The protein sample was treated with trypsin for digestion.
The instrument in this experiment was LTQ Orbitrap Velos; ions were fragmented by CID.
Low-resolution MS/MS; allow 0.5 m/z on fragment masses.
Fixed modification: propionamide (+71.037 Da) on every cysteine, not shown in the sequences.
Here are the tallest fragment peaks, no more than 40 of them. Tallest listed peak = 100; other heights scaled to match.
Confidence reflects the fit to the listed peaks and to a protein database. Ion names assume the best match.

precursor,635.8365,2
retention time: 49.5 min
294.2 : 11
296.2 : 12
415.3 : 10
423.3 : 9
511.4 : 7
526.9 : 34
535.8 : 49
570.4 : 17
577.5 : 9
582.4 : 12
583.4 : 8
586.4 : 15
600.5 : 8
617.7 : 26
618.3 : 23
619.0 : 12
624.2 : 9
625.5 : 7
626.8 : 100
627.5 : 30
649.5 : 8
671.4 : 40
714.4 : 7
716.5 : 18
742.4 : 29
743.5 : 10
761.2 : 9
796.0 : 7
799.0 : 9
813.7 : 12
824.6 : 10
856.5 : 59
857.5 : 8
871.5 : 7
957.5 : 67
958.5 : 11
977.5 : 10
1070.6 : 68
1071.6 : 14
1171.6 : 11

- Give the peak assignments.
  y2 +FK 294.2
y3 +E 423.3
y4 +F 570.4
y5 +T 671.4
y6 +A 742.4
y7 +N 856.5
y8 +T 957.5
y9 +L 1070.6
y9++ 535.8
y10 +T 1171.6
y10++ 586.4
b4 415.3
b6 +NA 600.5
b9 +TFE 977.5
y9-H2O++ 526.9
y10-H2O++ 577.5
b3-H2O 296.2
b5-H2O 511.4
b6-H2O 582.4
parent-H2O++ 626.8
y6 13C 743.5
y7 13C 857.5
y8 13C 958.5
y9 13C 1071.6

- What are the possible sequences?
  VTLTNATFEFK (confidence 0.99)